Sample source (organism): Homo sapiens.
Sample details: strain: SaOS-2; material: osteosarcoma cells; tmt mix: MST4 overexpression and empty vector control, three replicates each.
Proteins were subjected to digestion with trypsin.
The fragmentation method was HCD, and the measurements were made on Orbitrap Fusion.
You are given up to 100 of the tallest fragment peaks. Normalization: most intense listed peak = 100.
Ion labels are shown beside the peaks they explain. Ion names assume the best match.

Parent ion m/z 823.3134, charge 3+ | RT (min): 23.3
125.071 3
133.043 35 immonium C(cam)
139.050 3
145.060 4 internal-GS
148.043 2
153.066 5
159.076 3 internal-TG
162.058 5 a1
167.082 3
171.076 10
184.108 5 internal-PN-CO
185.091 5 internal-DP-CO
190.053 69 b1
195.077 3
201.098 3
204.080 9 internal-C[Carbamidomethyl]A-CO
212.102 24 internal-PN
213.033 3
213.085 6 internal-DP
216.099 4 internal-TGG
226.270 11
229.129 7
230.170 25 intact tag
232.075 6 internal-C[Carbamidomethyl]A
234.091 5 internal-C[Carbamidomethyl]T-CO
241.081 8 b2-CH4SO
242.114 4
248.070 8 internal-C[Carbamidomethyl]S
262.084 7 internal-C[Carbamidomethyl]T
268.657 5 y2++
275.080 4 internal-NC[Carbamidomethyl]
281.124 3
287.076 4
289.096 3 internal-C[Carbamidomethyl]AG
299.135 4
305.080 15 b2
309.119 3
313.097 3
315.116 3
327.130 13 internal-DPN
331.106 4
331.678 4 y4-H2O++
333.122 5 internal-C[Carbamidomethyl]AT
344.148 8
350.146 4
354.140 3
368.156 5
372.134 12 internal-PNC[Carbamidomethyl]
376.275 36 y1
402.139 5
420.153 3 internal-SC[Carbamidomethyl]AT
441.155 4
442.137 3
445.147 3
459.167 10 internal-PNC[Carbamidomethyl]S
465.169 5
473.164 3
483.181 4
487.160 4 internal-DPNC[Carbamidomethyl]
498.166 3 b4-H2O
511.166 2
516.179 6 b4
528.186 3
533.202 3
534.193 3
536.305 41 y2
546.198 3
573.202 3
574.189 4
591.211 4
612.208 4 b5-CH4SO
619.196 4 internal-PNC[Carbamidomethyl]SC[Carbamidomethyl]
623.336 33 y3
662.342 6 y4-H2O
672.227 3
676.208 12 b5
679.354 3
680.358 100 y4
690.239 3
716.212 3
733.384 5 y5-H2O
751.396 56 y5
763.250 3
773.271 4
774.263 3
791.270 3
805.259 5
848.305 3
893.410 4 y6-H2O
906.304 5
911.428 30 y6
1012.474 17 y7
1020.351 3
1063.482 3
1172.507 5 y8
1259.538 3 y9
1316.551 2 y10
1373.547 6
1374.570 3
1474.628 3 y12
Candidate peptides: {"[Acetyl]-M[Oxidation]DPNC[Carbamidomethyl]SC[Carbamidomethyl]ATGGSC[Carbamidomethyl]TC[Carbamidomethyl]AGSC[Carbamidomethyl]K[TMT6plex]": 0.99}
Mods: acetylation on the N-terminus, oxidation on M1, carbamidomethylation on C5, carbamidomethylation on C7, carbamidomethylation on C13, carbamidomethylation on C15, carbamidomethylation on C19 and a TMT 6/10/11-plex tag on K20
Precursor error: -0.8 ppm
Intensity explained: 77%
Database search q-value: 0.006
Source protein: Metallothionein-1E (MT1E, P04732)
Residues: 1-20
Taxon: Homo sapiens
Observed mass: 2466.918 Da
Order taken from the database: P3-N4, S6-A8, T9-G10